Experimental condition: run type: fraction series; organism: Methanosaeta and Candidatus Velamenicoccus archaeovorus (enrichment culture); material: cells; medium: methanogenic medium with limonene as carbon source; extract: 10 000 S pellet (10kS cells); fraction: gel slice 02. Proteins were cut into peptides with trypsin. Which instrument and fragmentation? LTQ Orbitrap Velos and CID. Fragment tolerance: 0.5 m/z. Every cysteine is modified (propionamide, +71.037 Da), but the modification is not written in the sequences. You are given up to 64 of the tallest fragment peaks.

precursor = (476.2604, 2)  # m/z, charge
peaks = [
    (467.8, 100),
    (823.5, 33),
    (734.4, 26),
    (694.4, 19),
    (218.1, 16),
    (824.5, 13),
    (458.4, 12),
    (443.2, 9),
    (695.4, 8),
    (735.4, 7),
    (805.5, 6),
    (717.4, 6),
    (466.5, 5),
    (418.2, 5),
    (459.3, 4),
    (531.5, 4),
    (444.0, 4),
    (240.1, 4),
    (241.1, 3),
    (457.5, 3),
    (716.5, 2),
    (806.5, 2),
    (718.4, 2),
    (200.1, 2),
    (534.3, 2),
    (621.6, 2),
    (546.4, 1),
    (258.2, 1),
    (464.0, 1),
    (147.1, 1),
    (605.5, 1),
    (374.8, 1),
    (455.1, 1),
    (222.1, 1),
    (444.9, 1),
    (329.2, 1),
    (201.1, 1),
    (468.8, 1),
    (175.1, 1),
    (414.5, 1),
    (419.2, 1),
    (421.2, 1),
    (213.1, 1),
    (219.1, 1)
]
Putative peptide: KEYIAEAK (0.99)
PTMs: none; Molecular formula: C43H70N10O14; Theoretical neutral mass: 950.5073 Da; Error: -1.1 ppm; Bonds covered: 5 of 7; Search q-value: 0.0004; Observed mass: 950.506 Da; Order not shown by the fragments: A5-E6, A7-K8
Labelled peaks: 823.5 = y7, 734.4 = b6, 694.4 = y6, 218.1 = y2, 824.5 = y7+i, 695.4 = y6+i, 735.4 = b6+i, 717.4 = b6-17, 418.2 = y4, 531.5 = y5, 240.1 = b2-18, 716.5 = b6-18, 718.4 = b6-17+i, 534.3 = b4, 419.2 = y4+i